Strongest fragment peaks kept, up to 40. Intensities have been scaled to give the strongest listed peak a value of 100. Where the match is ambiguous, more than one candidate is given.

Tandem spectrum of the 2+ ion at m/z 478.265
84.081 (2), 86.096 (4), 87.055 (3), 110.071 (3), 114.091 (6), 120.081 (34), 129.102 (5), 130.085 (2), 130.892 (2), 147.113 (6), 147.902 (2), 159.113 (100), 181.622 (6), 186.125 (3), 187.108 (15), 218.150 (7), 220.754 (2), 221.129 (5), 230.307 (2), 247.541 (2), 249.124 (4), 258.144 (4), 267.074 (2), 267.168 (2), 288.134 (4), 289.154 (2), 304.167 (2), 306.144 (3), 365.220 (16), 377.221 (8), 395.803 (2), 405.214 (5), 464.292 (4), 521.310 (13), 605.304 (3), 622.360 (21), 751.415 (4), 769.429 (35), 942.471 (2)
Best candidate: SVFTGVFAK
Certainty: confident, 99%
Mods: none
Formula: C46H70N10O12
Calculated monoisotopic mass: 954.5175 Da
Share of listed intensity explained: 84%
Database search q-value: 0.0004
Source protein: Large ribosomal subunit protein uL30z (RPL7A, Q9SAI5)
Residues: 114-122
Protein's organism: Arabidopsis thaliana
Observed mass: 954.515 Da
Annotation:
84.081 2 immonium K-NH3
86.096 4 none
87.055 3 none
110.071 3 none
114.091 6 none
120.081 34 immonium F
129.102 5 y1-H2O
130.085 2 y1-NH3
130.892 2 none
147.113 6 y1
147.902 2 none
159.113 100 a2
181.622 6 none
186.125 3 none
187.108 15 b2
218.150 7 y2
220.754 2 none
221.129 5 internal-FT-CO
230.307 2 none
247.541 2 none
249.124 4 internal-FT
258.144 4 internal-TGV
267.074 2 none
267.168 2 none
288.134 4 internal-FTG-H2O
289.154 2 none
304.167 2 internal-GVF
306.144 3 internal-FTG
365.220 16 y3
377.221 8 none
395.803 2 none
405.214 5 internal-VFTG
464.292 4 y4
521.310 13 y5
605.304 3 none
622.360 21 y6
751.415 4 y7-H2O
769.429 35 y7
942.471 2 none

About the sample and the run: Derived from Arabidopsis thaliana. Recorded for this sample: genotype: DCS3 overexpression (HA tag); treatment: immunoprecipitation bait DCS3 (HA tag). Digestion enzyme: trypsin. Data were collected with HCD fragmentation on Orbitrap Fusion.